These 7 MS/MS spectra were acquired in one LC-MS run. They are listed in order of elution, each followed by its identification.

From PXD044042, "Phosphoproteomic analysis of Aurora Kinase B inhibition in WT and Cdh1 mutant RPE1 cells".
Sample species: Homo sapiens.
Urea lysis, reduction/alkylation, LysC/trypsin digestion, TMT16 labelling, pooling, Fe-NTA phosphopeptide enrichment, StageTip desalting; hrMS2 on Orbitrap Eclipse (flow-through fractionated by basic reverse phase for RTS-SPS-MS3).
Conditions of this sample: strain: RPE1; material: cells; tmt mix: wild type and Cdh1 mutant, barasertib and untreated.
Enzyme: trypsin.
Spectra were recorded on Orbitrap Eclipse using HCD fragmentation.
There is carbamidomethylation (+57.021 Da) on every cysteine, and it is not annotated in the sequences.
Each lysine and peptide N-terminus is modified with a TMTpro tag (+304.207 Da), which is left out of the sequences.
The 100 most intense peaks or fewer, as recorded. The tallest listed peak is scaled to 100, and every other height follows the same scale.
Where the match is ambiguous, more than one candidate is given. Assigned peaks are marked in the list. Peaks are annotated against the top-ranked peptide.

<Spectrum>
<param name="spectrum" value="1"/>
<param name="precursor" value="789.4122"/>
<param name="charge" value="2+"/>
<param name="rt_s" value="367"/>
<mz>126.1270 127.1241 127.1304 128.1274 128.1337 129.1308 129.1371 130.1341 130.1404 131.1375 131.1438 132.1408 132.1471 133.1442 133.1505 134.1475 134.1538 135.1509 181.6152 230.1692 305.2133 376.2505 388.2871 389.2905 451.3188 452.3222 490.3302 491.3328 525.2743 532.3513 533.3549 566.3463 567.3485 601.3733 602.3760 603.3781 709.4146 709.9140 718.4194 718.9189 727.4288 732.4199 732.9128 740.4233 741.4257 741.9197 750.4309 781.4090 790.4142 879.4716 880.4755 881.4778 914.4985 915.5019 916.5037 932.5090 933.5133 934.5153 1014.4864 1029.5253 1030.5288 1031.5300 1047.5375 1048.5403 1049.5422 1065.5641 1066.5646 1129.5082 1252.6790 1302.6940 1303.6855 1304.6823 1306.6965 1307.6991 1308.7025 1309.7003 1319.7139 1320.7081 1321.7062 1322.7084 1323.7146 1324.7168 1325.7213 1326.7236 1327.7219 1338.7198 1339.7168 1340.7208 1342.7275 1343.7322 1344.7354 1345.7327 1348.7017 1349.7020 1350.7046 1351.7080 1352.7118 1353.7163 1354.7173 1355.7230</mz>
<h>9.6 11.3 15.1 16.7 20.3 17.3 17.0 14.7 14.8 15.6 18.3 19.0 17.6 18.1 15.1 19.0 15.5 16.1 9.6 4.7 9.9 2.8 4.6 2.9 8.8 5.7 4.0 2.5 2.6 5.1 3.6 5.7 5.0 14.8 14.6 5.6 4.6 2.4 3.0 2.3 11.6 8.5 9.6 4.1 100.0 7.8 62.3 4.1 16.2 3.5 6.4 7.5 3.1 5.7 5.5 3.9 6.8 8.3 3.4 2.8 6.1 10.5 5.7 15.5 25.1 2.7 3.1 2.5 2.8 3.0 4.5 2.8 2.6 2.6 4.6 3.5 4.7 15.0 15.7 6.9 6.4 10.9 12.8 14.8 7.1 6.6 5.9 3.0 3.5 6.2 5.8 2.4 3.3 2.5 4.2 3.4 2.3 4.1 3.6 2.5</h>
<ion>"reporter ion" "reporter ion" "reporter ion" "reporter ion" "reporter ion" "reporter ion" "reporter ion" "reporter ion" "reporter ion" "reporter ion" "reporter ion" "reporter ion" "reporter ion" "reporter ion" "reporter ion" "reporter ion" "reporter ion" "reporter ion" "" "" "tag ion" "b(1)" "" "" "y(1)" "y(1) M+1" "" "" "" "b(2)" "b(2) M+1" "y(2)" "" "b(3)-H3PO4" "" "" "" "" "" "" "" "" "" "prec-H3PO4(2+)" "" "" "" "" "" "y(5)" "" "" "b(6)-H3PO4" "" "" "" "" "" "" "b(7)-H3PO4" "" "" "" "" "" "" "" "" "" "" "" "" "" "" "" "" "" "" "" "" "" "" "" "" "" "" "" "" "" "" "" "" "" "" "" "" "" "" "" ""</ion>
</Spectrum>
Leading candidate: ARS(ph)PTDDK (90%)
Bonds covered: 5 of 7 | Source protein: Serine/threonine-protein kinase PRP4 homolog (PRP4K, Q13523)

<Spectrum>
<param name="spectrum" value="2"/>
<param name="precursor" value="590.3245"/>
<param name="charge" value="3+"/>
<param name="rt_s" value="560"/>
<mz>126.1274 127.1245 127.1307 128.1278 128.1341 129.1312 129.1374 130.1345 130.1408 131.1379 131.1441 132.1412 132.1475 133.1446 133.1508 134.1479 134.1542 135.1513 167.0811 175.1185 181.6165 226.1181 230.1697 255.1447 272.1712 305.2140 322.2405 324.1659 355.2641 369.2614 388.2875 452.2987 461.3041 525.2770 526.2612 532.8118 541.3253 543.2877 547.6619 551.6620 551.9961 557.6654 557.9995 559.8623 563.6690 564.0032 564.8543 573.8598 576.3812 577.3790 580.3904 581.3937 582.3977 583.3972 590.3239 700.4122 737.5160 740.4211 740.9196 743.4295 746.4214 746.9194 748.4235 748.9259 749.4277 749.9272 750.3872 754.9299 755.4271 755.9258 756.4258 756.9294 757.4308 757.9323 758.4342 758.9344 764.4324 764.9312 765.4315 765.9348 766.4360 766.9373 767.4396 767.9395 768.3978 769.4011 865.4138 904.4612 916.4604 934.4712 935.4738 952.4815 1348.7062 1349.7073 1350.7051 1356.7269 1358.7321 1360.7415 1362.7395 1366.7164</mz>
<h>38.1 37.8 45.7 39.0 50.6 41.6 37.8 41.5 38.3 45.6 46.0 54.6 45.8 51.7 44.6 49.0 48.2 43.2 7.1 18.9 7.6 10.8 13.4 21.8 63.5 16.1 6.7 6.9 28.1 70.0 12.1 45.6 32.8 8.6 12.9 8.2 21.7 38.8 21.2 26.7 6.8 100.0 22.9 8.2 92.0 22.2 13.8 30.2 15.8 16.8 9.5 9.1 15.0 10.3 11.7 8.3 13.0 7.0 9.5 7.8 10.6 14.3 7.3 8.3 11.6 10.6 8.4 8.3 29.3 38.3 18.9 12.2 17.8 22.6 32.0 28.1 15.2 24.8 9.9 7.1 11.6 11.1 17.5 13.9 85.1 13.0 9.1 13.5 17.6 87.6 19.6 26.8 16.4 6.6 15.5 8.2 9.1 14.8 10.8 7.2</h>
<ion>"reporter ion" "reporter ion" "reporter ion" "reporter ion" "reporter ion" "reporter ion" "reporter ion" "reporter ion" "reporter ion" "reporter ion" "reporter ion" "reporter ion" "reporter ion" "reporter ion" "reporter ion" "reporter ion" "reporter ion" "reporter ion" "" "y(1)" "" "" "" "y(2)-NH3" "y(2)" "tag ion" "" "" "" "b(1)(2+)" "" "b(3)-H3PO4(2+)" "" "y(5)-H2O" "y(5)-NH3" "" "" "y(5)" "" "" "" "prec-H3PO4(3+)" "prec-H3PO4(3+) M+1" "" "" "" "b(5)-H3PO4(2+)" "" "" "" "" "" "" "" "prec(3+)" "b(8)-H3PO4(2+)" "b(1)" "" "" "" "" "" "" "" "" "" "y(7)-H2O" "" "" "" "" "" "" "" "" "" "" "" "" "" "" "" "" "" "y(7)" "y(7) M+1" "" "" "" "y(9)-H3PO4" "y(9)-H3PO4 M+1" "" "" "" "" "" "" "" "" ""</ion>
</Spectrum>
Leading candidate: KPS(ph)PQPSSPR (99%)
Bonds covered: 5 of 9 | Source protein: Cyclin-K (CCNK, O75909)

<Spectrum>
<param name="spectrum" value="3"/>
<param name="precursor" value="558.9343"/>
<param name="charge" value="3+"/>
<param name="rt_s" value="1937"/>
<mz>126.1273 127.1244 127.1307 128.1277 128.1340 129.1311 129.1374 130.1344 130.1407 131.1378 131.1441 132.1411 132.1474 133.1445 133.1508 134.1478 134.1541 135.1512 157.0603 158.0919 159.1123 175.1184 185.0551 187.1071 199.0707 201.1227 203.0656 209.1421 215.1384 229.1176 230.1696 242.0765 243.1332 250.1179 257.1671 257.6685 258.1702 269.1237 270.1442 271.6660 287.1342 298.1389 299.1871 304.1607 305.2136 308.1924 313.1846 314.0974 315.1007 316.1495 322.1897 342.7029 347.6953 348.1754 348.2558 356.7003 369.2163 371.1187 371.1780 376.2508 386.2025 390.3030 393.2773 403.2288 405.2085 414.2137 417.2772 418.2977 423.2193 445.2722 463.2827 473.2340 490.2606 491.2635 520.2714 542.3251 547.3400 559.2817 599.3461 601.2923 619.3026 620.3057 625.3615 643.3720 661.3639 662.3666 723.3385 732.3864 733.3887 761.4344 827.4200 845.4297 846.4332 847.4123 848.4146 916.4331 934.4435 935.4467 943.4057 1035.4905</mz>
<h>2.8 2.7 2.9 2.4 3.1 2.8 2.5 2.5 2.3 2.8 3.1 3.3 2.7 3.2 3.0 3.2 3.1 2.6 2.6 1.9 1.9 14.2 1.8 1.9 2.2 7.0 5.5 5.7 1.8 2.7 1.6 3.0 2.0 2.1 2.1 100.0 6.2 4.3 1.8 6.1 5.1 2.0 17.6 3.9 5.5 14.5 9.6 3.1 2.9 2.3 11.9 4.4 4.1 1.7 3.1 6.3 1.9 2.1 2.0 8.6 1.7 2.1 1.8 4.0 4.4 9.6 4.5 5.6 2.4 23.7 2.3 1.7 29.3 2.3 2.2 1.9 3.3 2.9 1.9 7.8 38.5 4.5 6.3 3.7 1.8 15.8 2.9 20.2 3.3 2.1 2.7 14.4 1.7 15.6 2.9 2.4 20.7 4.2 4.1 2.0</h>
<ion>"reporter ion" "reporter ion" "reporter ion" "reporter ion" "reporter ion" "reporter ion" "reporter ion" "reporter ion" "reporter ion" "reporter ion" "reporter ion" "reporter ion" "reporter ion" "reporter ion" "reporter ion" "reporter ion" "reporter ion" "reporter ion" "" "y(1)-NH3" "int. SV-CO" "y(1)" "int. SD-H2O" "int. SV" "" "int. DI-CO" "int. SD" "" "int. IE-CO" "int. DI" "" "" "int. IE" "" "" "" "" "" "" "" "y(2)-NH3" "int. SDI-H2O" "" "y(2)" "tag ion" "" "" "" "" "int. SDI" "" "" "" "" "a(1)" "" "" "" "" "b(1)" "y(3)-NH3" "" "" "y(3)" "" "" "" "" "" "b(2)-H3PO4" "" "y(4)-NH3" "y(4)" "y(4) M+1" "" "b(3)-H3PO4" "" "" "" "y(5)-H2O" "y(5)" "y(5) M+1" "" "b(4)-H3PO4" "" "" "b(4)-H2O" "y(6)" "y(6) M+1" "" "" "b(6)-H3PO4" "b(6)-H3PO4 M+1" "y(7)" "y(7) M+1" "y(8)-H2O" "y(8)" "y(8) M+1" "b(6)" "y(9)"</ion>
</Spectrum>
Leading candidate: AS(ph)PTSDIESVER (99%)
Bonds covered: 10 of 11 | Source protein: DDB1- and CUL4-associated factor 5 (DCAF5, Q96JK2)

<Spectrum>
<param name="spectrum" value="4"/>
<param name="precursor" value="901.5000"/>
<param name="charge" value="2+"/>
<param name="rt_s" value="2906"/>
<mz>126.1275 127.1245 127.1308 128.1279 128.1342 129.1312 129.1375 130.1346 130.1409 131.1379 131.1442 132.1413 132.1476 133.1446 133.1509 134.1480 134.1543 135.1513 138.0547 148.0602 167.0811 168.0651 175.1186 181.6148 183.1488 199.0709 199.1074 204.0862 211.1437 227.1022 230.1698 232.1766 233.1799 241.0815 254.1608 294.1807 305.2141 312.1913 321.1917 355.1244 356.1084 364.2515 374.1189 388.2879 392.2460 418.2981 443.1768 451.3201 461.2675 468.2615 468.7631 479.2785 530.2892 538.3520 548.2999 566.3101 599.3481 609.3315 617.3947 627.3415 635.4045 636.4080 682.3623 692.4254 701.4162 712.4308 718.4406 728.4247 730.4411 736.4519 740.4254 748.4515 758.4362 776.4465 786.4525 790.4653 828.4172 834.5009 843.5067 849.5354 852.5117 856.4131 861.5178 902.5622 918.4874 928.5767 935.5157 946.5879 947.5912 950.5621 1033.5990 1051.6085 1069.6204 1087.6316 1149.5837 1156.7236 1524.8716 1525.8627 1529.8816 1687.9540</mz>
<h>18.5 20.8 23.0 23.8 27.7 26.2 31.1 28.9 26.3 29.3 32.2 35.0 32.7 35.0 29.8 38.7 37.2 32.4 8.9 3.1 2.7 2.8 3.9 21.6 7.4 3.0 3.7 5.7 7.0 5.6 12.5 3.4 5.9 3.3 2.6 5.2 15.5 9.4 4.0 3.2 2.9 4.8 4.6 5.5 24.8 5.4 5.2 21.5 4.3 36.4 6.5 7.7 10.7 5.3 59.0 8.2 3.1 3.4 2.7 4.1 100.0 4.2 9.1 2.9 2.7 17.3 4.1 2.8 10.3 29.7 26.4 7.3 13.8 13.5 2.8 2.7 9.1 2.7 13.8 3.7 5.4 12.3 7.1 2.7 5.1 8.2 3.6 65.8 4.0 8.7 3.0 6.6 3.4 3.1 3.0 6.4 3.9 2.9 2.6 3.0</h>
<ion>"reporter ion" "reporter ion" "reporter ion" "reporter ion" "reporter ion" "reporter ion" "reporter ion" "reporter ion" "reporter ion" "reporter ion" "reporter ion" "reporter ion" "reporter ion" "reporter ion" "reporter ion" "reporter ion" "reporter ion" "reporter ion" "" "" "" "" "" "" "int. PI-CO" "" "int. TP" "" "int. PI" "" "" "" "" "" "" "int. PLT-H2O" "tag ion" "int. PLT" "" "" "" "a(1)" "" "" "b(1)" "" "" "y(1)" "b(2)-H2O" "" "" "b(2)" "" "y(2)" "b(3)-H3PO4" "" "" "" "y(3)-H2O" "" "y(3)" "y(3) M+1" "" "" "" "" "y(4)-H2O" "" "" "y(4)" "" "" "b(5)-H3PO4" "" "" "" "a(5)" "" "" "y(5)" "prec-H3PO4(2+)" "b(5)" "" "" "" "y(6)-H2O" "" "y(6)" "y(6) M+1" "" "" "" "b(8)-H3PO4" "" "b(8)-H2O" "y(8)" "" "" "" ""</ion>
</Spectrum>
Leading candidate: SSS(ph)PIPLTPSK (99%)
Bonds covered: 9 of 10 | Source protein: MSL complex subunit 3 (MSL3, Q8N5Y2)

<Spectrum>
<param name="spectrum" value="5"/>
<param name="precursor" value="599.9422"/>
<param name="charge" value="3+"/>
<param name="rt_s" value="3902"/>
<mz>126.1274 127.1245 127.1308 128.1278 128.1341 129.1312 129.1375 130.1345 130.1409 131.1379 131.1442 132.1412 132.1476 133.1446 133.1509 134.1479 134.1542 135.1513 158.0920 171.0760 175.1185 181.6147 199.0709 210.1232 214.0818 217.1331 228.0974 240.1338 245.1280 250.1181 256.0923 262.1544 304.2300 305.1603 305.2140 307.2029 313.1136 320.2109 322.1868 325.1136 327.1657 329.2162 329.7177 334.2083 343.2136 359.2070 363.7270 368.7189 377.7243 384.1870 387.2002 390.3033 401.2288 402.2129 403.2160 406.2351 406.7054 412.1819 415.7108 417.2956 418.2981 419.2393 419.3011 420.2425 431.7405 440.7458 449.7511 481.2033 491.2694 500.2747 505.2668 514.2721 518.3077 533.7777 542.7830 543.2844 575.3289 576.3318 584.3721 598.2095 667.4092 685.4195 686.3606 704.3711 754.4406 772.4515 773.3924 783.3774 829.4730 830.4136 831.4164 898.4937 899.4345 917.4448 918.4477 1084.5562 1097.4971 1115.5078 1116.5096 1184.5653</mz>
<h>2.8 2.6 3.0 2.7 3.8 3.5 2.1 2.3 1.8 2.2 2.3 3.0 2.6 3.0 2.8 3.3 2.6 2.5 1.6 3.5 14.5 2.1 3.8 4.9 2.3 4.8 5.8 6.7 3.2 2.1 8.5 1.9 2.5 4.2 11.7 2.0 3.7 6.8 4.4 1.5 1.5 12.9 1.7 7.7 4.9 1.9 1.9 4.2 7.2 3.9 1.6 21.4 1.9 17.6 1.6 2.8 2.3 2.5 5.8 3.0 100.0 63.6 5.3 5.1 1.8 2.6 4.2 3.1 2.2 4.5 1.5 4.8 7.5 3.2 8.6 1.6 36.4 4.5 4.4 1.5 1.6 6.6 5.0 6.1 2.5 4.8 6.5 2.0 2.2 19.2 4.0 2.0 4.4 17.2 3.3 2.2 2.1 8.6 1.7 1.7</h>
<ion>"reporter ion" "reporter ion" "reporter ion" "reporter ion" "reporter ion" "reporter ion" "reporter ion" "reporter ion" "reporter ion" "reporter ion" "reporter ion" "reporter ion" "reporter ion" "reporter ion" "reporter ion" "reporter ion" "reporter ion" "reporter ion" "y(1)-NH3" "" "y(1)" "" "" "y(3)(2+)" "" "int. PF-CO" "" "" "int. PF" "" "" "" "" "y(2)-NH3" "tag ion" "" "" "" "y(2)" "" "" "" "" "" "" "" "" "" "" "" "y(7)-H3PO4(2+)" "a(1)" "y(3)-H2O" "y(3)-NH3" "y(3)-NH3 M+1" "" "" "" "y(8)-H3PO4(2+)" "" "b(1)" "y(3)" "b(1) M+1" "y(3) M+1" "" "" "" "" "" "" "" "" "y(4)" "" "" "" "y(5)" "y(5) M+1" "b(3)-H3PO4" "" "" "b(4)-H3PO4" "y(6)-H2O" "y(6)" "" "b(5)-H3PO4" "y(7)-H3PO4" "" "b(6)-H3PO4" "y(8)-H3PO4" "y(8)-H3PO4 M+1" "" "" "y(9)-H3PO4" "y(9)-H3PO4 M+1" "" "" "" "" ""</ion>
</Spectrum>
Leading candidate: LPS(ph)TSGS(ph)EGVPFR (85%); LPST(ph)SGS(ph)EGVPFR (15%)
Bonds covered: 7 of 12 | Source protein: Ephrin type-A receptor 2 (EPHA2, P29317)

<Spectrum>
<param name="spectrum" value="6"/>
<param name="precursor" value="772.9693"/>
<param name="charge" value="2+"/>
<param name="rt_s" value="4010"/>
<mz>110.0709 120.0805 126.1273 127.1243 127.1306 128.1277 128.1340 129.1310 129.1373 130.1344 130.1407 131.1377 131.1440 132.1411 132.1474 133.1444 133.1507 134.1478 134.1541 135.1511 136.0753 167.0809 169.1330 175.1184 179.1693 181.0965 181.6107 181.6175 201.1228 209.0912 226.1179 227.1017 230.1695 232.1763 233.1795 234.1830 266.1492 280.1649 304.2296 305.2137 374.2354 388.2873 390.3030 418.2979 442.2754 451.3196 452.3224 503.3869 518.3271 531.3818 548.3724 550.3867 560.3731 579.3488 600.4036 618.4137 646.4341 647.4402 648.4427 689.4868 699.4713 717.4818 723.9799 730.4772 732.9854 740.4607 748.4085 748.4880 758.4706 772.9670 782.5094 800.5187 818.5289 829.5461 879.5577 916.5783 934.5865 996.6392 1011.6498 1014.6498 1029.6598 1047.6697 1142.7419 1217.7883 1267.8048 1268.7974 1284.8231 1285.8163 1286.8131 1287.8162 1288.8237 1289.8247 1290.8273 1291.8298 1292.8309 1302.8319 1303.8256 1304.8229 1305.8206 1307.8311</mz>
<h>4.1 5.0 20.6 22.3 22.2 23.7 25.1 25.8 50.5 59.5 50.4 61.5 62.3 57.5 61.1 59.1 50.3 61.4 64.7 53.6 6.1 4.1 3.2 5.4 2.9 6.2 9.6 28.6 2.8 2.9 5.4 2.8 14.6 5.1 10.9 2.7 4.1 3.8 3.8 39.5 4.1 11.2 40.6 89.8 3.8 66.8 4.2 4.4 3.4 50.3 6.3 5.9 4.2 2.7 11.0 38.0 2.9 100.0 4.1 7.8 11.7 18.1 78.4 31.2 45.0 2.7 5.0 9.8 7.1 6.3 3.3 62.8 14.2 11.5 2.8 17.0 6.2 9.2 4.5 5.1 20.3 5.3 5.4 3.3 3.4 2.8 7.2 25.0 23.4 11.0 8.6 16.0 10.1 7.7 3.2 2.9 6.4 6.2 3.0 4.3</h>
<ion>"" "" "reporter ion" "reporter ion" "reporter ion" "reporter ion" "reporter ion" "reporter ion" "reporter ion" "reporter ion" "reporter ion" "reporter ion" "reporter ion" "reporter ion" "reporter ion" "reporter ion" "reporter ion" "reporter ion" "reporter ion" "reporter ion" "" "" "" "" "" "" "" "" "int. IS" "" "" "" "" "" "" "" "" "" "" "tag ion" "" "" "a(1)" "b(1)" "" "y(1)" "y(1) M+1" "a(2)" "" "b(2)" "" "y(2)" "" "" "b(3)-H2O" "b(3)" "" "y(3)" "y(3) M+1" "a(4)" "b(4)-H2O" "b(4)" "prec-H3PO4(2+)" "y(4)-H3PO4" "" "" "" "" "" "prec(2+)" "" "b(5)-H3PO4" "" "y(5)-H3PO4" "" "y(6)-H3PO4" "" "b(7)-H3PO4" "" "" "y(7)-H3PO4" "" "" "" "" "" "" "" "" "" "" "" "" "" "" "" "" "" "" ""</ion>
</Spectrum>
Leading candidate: IISVT(ph)PVK (99%)
Bonds covered: 7 of 7 | Source protein: Sister chromatid cohesion protein PDS5 homolog A (PDS5A, Q29RF7)

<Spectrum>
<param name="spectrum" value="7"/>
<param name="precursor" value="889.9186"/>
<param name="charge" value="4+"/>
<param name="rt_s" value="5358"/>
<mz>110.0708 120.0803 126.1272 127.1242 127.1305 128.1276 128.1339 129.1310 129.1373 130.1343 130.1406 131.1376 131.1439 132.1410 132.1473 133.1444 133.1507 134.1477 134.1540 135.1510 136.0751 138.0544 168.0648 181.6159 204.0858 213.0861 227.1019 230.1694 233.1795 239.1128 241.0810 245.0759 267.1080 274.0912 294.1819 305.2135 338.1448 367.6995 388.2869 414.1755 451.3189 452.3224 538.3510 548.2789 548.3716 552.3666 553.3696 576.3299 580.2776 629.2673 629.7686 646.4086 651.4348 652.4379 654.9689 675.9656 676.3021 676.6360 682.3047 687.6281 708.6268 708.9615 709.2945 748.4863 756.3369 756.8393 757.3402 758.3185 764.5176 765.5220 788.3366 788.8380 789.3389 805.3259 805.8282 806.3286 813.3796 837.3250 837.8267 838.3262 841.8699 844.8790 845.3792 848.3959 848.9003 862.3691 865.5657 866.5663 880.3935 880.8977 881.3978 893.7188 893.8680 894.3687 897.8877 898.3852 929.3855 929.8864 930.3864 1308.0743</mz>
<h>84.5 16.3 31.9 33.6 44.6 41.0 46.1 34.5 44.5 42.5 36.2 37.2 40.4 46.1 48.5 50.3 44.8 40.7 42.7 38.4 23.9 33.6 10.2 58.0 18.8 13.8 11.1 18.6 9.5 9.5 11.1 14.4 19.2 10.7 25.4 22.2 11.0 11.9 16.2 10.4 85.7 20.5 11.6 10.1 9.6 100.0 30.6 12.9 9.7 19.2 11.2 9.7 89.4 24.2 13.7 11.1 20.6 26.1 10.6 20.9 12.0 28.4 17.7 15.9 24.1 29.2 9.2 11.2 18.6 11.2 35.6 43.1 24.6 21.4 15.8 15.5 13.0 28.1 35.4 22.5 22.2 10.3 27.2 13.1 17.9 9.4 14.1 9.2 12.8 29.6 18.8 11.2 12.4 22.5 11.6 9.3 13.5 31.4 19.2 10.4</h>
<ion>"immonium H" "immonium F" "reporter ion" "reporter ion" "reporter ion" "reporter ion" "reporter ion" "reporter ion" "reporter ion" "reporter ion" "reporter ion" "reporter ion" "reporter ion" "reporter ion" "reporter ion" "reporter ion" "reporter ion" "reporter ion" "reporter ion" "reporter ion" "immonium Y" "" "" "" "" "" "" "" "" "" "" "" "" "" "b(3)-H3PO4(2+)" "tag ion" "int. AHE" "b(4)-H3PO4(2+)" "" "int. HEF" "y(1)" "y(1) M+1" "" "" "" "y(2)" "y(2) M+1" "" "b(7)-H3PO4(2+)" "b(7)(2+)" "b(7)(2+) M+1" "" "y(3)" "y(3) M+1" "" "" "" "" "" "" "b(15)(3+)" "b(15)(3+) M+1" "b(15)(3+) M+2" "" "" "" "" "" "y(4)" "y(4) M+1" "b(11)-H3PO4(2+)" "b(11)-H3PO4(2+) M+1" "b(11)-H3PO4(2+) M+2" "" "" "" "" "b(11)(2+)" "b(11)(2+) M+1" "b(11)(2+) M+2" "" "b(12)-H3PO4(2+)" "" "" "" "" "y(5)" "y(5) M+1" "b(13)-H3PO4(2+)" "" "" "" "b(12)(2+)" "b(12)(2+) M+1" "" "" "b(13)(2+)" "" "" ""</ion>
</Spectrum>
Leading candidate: RGS(ph)M(ox)FYDEDGDLAHEFYEETIVTK (99%)
Bonds covered: 10 of 23 | Source protein: Tumor suppressor candidate 2 (TUSC2, O75896)